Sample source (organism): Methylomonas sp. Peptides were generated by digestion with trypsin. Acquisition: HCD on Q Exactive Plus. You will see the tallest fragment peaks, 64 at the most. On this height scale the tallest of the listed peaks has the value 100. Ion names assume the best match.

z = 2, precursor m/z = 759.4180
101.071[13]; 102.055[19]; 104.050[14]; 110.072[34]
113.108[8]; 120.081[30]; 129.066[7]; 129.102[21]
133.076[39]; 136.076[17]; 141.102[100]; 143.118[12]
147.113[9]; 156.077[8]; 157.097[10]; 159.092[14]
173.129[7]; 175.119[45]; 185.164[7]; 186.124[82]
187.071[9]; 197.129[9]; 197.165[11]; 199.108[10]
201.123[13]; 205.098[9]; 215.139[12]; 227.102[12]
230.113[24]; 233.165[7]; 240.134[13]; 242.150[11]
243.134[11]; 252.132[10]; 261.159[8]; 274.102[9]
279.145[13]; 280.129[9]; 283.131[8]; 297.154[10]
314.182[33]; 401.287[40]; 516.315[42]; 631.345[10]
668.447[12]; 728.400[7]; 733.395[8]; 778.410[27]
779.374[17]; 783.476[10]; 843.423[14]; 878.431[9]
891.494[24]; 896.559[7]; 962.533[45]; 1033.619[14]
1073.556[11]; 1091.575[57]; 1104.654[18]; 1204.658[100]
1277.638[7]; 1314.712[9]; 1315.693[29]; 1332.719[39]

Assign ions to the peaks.
y1 175.119 | y3 401.287 | y4 516.315 | y5 631.345 | y6 778.410 | y7 891.494 | y8 962.533 | y9 1091.575 | y10 1204.658 | y11 1332.719 | b1 186.124 | b2 314.182 | y9-H2O 1073.556 | y11-H2O 1314.712 | y11-NH3 1315.693 | b2-NH3 297.154 | internal-LE-CO 215.139 | internal-LF-CO 233.165 | internal-QL 242.150 | internal-LE 243.134 | internal-LF 261.159 | immonium Q 101.071 | immonium E 102.055 | immonium F 120.081

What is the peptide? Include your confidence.
(cam)-KQLEALFDDLLR
P(correct): 0.85
Runners-up: K(cam)QLEALFDDLLR (prob. 0.05)
The peaks do not settle the modification site.

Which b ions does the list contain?
b1 and b2.